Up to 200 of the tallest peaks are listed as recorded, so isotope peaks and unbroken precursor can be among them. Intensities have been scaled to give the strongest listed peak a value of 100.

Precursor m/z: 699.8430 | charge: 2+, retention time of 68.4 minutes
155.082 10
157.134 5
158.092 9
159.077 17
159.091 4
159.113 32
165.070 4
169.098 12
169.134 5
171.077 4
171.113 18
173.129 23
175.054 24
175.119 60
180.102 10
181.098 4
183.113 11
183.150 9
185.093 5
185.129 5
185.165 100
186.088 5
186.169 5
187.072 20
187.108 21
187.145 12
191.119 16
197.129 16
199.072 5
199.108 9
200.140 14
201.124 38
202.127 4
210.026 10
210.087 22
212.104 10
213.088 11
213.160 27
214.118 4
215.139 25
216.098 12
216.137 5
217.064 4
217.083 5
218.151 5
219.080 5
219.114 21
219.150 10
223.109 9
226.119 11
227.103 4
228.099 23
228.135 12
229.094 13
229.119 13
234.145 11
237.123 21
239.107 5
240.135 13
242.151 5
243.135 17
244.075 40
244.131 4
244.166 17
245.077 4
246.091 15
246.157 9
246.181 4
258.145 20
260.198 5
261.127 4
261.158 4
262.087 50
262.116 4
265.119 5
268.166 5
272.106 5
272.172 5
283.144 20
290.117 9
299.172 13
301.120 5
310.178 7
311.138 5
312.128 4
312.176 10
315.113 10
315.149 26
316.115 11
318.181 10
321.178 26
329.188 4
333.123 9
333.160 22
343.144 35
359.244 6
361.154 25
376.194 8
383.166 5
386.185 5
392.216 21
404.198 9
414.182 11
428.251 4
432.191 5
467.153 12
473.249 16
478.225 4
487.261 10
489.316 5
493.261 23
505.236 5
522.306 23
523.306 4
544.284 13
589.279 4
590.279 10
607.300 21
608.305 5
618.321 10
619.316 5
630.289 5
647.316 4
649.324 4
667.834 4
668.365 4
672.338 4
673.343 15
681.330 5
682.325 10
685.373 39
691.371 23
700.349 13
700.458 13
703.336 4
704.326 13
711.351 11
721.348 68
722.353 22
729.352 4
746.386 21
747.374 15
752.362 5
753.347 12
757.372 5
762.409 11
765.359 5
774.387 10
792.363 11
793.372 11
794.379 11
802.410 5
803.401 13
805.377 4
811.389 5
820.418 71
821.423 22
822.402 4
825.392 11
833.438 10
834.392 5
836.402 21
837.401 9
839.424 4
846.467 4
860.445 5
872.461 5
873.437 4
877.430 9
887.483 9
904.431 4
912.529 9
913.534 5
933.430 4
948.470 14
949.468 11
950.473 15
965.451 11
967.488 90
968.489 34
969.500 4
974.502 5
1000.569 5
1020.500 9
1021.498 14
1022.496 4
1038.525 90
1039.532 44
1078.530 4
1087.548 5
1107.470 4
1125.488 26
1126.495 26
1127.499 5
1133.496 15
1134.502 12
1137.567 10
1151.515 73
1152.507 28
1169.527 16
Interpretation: ACSVAFVNNTASSK, 99%
Elemental formula: C58H95N17O21S | Calculated monoisotopic mass: 1397.6609 Da | Precursor mass error: +7.5 ppm | Share of listed intensity explained: 32% | Neutral mass: 1397.671 Da | Residues whose order the peaks leave open: A1-C2, S13-K14
Interpreted peaks: 967.488 is y9 | 1038.525 is y10 | 820.418 is y8 | 721.348 is y7 | 262.087 is b3 | 1039.532 is y10 13C | 244.075 is b3-H2O | 343.144 is b4-H2O | 968.489 is y9 13C | 321.178 is y3 | 361.154 is b4 | 175.054 is b2 | 493.261 is y5 | 821.423 is y8 13C | 722.353 is y7 13C | 333.160 is a4 | 392.216 is y4 | 607.300 is y6 | 258.145 is internal-SVA | 1021.498 is y10-NH3 | 240.135 is internal-SVA-H2O | 704.326 is y7-NH3 | 414.182 is b5-H2O | 234.145 is y2 | 318.181 is internal-VAF | 590.279 is y6-NH3 | 404.198 is a5 | 290.117 is internal-CSV | 432.191 is b5 | 272.106 is internal-CSV-H2O | 802.410 is y8-H2O | 608.305 is y6 13C | 216.137 is y2-H2O | 1022.496 is y10-NH3 13C | 703.336 is y7-H2O | 969.500 is y9 13C2 | 245.077 is b3-H2O 13C

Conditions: The digestion used trypsin. Spectra were acquired on Q Exactive.